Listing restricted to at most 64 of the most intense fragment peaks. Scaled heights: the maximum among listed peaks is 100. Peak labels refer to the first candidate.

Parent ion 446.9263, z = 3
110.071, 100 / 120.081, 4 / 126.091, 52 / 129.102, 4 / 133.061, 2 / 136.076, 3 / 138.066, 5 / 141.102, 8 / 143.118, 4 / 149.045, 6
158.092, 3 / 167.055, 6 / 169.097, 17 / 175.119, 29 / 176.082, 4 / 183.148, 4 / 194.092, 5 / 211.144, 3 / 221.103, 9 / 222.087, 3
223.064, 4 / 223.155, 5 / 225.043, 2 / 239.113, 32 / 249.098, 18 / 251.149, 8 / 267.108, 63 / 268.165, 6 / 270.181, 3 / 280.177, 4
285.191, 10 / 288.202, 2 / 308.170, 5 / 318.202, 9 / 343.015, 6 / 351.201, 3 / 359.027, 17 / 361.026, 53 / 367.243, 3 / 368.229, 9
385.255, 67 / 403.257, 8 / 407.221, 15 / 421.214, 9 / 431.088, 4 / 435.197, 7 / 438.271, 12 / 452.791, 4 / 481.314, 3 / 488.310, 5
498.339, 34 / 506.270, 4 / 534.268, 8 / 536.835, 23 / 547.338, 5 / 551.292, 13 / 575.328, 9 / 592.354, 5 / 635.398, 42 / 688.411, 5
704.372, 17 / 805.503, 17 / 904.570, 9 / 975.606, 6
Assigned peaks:
175.119  y1+
288.202  y2+
385.255  y3+
498.339  y4+
635.398  y5+
318.202  y5++
805.503  y6+
403.257  y6++
904.570  y7+
452.791  y7++
975.606  y8+
488.310  y8++
536.835  y9++
267.108  b2+
435.197  b4+
534.268  b5+
704.372  b6+
158.092  y1-NH3+
367.243  y3-H2O+
368.229  y3-NH3+
481.314  y4-NH3+
592.354  y10-H2O++
249.098  b2-H2O+
239.113  a2+
506.270  a5+
141.102  int. PA-CO
169.097  int. PA
183.148  int. LP-CO
211.144  int. LP
223.155  int. HL-CO
251.149  int. HL
268.165  int. PAV
270.181  int. VK[Acetyl]
280.177  int. K[Acetyl]H-CO
308.170  int. K[Acetyl]H
438.271  int. PAVK[Acetyl]
575.328  int. PAVK[Acetyl]H
688.411  int. PAVK[Acetyl]HL
110.071  imm H
126.091  imm K(ac)-NH3
143.118  imm K(ac)
Leading candidate: HEPAVK[Acetyl]HLPLR
Reliability: firm
Close rivals: n/a
Formula: C61H99N19O15
Mass error: +0.2 ppm
Matched intensity: 78%
Backbone bonds with an ion: 9 of 10
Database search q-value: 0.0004
Protein: biflaviolin synthase (SCO2884, Q9KZR7)
Location: 285-295
Protein's organism: Streptomyces coelicolor
Measured neutral mass: 1337.757 Da
Stretches of unproven order: H1-E2

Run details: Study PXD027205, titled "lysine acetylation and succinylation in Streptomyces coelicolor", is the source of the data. Taxon: Streptomyces coelicolor. Recorded for this sample: strain: M145; material: mycelium cells; medium: TSB with 50 mM glucose; time: log phase, 2 days. Protein digestion was performed with trypsin. Mass spectrometer Q Exactive HF-X, fragmentation HCD.